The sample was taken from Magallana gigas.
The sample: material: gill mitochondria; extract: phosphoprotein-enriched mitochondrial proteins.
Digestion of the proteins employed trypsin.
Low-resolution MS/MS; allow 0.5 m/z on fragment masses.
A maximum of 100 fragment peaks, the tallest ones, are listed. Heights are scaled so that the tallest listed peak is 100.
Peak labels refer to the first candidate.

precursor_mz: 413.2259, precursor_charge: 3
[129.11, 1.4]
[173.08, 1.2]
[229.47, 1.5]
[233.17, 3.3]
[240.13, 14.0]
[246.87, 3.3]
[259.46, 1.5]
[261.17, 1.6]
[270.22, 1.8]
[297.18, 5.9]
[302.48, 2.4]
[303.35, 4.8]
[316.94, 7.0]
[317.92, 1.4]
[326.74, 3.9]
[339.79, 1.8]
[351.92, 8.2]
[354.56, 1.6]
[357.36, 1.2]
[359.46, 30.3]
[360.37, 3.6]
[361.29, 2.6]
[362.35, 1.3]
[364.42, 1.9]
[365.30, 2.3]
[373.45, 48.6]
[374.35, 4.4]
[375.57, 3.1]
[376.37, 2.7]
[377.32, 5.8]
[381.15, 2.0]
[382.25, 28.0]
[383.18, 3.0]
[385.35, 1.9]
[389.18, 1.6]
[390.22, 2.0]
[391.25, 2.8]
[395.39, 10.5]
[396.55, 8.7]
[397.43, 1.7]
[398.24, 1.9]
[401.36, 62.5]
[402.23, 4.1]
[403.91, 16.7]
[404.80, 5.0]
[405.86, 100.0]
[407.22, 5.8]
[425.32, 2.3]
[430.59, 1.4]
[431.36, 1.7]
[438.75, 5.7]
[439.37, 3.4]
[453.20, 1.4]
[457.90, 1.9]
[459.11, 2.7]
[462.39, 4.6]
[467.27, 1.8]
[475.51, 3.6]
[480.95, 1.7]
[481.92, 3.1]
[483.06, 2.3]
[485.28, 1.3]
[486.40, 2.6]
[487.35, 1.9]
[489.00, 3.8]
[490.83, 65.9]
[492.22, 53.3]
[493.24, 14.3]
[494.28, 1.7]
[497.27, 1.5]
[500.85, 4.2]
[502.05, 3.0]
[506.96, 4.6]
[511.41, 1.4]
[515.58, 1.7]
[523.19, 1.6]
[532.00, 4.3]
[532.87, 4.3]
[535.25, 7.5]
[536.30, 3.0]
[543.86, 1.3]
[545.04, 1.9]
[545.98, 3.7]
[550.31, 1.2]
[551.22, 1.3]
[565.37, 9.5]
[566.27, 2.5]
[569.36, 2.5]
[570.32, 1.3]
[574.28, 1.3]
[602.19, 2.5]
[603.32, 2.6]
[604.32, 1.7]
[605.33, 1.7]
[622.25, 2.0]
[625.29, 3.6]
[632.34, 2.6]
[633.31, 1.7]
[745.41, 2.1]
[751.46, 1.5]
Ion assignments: 492.22 [b4]; 382.25 [b7++]; 373.45 [b7-H2O++ or y7++]; 493.24 [b4 iso1]
Best candidate: FALC[+57.0215]LTGNTIK, probability 45%; alternatively HLNKENVDLR, probability 5%
Neutral mass: 1236.656 Da